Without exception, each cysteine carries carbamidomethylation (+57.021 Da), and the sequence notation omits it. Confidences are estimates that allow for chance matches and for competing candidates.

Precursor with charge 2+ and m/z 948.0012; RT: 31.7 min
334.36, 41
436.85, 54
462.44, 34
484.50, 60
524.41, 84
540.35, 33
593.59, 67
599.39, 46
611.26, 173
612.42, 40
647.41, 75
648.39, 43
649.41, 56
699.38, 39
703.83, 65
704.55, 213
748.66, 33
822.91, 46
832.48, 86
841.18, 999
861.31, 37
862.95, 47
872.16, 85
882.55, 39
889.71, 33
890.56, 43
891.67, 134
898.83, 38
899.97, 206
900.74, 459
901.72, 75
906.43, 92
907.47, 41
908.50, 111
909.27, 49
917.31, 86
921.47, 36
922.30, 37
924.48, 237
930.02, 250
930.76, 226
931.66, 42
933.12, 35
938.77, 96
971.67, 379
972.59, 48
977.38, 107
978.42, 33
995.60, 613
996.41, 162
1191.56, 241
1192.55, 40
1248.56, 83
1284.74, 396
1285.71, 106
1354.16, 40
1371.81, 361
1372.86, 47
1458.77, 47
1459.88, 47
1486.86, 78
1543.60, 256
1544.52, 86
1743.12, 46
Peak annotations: 647.41 is y6, 704.55 is y7 +G, 900.74 is y9 +PV, 971.67 is y10 +A, 1284.74 is y13 +PSE, 1371.81 is y14 +S, 1486.86 is y15 +D, 1543.60 is y16 +G, 841.18 is y17^2 +H, 891.67 is y18^2 +T, 524.41 is b5, 611.26 is b6 +S, 924.48 is b9 +PSE, 995.60 is b10 +A, 1191.56 is b12 +PV, 1248.56 is b13 +G, 1458.77 is b15 +PL, 1743.12 is b18 +GQV, 872.16 is b18^2, 334.36 is b3-H2O, 906.43 is b9-H2O, 977.38 is b10-H2O, 938.77 is precursor-H2O^2, 612.42 is b6 M+1, 901.72 is y9 M+1, 907.47 is b9-H2O M+1, 972.59 is y10 M+1, 978.42 is b10-H2O M+1, 996.41 is b10 M+1, 1192.55 is b12 M+1, 1285.71 is y13 M+1, 1372.86 is y14 M+1, 1459.88 is b15 M+1, 1544.52 is y16 M+1
Peptide call: LTHGDSPSEAPVGPLGQVK(+6) 99%
PTMs: a heavy SILAC label on K19
Formula: C76[13C]6H133N23O28
Calculated monoisotopic mass: 1893.9892 Da
Error: -0.7 ppm
Cleavages seen: 12 of 18
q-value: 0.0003
Species: Mus musculus
Observed mass: 1893.988 Da
Order taken from the database: P7-E9, P11-V12, P14-L15, G16-V18

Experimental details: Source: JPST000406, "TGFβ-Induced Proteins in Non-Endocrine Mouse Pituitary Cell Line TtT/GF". This sample is of Mus musculus origin. Sample details: strain: TtT/GF; material: cultured cells; silac mix: vehicle (light) and TGFβ (heavy); fraction: fraction 8. Protein digestion was performed with trypsin. Instrument = LTQ Orbitrap. Fragments were measured at unit resolution, so match them within 0.5 m/z.